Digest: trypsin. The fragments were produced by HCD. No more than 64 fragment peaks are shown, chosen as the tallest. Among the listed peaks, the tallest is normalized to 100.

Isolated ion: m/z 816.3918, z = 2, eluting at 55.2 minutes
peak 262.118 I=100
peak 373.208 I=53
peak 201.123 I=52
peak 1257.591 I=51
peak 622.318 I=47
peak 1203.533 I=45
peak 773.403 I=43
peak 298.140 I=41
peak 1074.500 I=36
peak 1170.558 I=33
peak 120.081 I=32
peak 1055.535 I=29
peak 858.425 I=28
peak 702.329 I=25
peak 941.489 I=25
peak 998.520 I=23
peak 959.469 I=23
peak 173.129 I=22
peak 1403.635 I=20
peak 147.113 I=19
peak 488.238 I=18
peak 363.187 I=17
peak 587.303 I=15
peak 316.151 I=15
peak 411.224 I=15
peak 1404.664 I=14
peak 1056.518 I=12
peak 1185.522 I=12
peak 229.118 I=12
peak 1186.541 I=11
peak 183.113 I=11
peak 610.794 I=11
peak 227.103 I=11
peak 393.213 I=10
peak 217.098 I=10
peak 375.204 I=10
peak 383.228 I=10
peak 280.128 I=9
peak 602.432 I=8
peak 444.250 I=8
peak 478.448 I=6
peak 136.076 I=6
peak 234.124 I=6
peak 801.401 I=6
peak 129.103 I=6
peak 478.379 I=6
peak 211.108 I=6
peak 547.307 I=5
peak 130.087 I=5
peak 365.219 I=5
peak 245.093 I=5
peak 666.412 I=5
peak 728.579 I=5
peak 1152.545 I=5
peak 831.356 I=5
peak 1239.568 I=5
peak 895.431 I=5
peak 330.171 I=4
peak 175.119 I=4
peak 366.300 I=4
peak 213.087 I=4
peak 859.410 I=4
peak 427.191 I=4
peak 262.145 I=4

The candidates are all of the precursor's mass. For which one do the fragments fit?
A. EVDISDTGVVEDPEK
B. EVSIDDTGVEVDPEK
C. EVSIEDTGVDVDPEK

Selected: C, EVSIEDTGVDVDPEK. Totals of matched b and y ions: 6 for A, 9 for B and 13 for C.

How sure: 0.99
Annotated peaks: y1 = 147.113; y3 = 373.208; y4 = 488.238; y5 = 587.303; y6 = 702.329; y7 = 801.401; y8 = 858.425; y9 = 959.469; y10 = 1074.500; y11 = 1203.533; y13 = 1403.635; b2 = 229.118; b3 = 316.151; y1-H2O = 129.103; y1-NH3 = 130.087; y11-H2O = 1185.522; b2-H2O = 211.108; b3-H2O = 298.140; b4-H2O = 411.224; a2 = 201.123; internal DP = 213.087; internal PE = 227.103